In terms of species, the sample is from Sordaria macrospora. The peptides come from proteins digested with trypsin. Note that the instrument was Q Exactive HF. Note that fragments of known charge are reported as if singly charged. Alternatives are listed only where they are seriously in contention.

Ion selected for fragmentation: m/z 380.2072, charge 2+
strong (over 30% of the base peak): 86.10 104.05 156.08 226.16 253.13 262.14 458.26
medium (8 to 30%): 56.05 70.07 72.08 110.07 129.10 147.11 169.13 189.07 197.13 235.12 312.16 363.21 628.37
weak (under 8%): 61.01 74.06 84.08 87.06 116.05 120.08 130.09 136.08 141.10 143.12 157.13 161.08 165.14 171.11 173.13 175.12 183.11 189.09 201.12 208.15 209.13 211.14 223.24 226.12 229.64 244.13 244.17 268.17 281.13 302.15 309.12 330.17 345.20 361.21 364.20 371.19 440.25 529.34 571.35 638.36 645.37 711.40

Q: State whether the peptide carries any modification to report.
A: None.

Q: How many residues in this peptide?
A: Residues: 7.

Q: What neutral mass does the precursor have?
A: The neutral mass is 758.400 Da, from (m/z − 1.00728) × 2.

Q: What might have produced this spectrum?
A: MGLPVDK (99%)

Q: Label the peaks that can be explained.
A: L/I immonium 86.10 | M immonium 104.05 | y4 458.26 | y2 262.14 | b2 189.07 | y6 628.37 | internal PVD 312.16 | P immonium 70.07 | y1-H2O 129.10 | internal PV-CO 169.13 | y1 147.11 | V immonium 72.08 | internal PV 197.13 | K-NH3 immonium 84.08 | y4++ 229.64 | y1-NH3 130.09 | internal GLP 268.17 | a2 161.08 | y3 361.21 | b3 302.15 | y4-H2O 440.25 | internal GL-CO 143.12 | y2-H2O 244.13 | y5 571.35 | internal LP 211.14 | internal GL 171.11

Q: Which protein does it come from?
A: Threonine synthase (SMACR_08873, A0A8S8ZFR0), residues 304 to 310.

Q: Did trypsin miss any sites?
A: None.

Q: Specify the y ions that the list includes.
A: y1, y2, y3, y4, y5 and y6.

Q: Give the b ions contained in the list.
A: b2 and b3.